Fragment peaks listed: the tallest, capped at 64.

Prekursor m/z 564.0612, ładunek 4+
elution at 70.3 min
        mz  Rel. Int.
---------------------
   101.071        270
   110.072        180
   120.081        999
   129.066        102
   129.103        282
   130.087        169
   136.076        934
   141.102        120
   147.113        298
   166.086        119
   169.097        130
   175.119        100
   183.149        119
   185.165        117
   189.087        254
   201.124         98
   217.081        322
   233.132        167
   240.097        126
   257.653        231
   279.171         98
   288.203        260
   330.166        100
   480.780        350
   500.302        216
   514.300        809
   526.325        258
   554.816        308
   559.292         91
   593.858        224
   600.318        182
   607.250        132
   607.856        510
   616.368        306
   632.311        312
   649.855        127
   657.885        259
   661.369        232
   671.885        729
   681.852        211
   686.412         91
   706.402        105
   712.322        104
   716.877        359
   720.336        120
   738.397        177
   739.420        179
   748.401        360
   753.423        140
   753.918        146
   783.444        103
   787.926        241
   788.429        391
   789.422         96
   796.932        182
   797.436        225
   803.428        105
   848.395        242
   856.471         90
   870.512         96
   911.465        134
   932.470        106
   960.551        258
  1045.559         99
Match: VVPRRTLATGYQYSFPELR
Match confidence: 0.90
Could also be: none
Chemical formula: C103H161N29O28
Precursor mass error: +4.0 ppm
Backbone bonds with an ion: 8 of 18
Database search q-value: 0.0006
Taxon: Mus musculus
Measured neutral mass: 2252.216 Da
Annotation:
120.081,imm F
136.076,imm Y
514.300,y4
671.885,b12^2
607.856,b11^2
788.429,b14-H2O^2 M+1
748.401,y6
101.071,imm Q
288.203,y2
526.325,b10^2
787.926,b14-H2O^2
661.369,y5
257.653,y4^2
797.436,b14^2 M+1
796.932,b14^2
753.918,b13^2 M+1
753.423,b13^2
911.465,y7
175.119,y1
Likely interfering peptide: SELVAM[Oxidation]LEEEELRK, charge 3, m/z 564.62; its peaks: y1 147.113, b2 217.081, b3 330.166, y6 803.428, y7 932.470, y8 1045.559

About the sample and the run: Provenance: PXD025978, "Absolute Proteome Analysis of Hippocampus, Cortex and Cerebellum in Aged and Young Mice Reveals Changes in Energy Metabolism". The specimen is from Mus musculus. Recorded for this sample: strain: C57BL/10J; extract: SDS lysate, MED FASP LysC and trypsin digest. Cleavage enzyme: trypsin. The instrument in this experiment was Q Exactive HF; ions were fragmented by HCD.